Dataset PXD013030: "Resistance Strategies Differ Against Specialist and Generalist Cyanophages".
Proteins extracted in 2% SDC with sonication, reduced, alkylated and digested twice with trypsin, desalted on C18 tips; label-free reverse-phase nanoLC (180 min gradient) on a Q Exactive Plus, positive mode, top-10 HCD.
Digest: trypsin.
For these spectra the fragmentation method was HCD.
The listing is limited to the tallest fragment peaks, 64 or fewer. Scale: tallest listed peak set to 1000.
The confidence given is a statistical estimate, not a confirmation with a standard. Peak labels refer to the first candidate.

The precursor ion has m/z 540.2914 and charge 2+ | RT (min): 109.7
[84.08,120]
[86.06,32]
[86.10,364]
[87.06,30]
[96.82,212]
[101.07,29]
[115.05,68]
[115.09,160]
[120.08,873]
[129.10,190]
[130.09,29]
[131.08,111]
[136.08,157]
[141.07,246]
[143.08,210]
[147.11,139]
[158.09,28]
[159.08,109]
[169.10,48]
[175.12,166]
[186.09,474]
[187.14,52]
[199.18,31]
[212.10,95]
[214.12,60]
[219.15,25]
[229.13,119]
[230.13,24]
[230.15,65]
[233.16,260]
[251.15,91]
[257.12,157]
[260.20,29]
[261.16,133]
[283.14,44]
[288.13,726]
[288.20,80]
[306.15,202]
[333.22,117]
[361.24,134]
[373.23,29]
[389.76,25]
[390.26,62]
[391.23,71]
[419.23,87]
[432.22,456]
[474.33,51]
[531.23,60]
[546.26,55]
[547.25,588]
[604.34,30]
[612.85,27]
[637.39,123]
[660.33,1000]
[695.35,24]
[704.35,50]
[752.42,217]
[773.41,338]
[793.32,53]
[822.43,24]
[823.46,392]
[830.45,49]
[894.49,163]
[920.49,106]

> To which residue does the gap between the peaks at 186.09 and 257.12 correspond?
With a residue mass of 71.04, alanine (A) matches the gap of 71.03.

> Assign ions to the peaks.
147.11	y1+
260.20	y2+
361.24	y3+
474.33	y4+
637.39	y5+
752.42	y6+
823.46	y7+
894.49	y8+
115.05	b2+
186.09	b3+
257.12	b4+
129.10	y1-H2O+
130.09	y1-NH3+
87.06	a2+
158.09	a3+
229.13	a4+
214.12	int. AAA
84.08	immonium K-NH3
86.10	immonium L/I
136.08	immonium Y

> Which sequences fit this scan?
GGAAADYITIK
Confidence: firm
Other possibilities: none found

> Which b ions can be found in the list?
b2, b3 and b4.

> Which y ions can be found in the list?
y1, y2, y3, y4, y5, y6, y7 and y8.

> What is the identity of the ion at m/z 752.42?
Identity of m/z 752.42: y6+ - the last 6 residues (DYITIK), charge 1+.